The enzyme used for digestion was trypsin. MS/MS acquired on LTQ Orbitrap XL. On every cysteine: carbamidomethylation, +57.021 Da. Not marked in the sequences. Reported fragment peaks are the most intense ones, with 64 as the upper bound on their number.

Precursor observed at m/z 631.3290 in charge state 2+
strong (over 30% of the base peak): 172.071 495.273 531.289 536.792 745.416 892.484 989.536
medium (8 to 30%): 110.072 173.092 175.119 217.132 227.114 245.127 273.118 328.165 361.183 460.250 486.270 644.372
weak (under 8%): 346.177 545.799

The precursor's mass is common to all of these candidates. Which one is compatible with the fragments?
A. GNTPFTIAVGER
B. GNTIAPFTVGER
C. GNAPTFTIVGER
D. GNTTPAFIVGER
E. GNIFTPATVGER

GNTPFTIAVGER, candidate A. b and y ions matched in the spectrum: 12 for A, 8 for B, 5 for C, 8 for D and 5 for E.

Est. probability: 99%
Peaks accounted for: y9 989.536; y7 745.416; y5 531.289; b2 172.071; y9^2+ 495.273; y10-H2O^2+ 536.792; y8 892.484; y6 644.372; a3 245.127; y3 361.183; b3 273.118; y9-H2O^2+ 486.270; int TPF-H2O 328.165; y1 175.119; y4 460.250; int TPF 346.177; y10^2+ 545.799